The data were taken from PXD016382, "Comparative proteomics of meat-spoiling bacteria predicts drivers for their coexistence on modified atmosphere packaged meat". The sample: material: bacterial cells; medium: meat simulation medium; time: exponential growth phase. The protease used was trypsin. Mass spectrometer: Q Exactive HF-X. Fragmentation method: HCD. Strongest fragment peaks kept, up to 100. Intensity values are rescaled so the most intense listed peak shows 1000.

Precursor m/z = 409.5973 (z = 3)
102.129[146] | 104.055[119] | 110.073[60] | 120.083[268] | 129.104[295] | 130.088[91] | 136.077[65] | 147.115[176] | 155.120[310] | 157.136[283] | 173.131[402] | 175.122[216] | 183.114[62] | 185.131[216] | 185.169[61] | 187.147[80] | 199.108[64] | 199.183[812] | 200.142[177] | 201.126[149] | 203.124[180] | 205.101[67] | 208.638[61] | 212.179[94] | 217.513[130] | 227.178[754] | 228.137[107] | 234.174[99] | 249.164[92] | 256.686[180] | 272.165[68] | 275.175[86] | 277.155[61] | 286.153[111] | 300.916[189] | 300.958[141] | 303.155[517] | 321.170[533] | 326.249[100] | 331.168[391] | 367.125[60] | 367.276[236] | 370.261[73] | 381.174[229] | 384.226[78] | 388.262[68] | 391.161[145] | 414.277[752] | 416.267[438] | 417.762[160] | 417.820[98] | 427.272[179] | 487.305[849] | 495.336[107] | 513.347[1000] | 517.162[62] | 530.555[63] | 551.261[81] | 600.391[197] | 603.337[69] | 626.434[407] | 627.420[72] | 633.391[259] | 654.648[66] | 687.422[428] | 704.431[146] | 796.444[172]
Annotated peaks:
- y1 +R, 175.12
- y3 +IQ, 416.27
- y3^2, 208.64
- y4 +A, 487.31
- y5 +L, 600.39
- y6 +S, 687.42
- b2 +AK, 200.14
- b4 +NL, 427.27
- y2-NH3, 286.15
- b2-NH3, 183.11
Sequence: AKNLISLAIQR
ID confidence: confident
Modified residues: none; Elemental formula: C54H99N17O15; Error: +15.8 ppm; Explained intensity: 19%; Observed mass: 1225.770 Da; Residues the ladder does not order: A1-K2, N3-L4, I9-Q10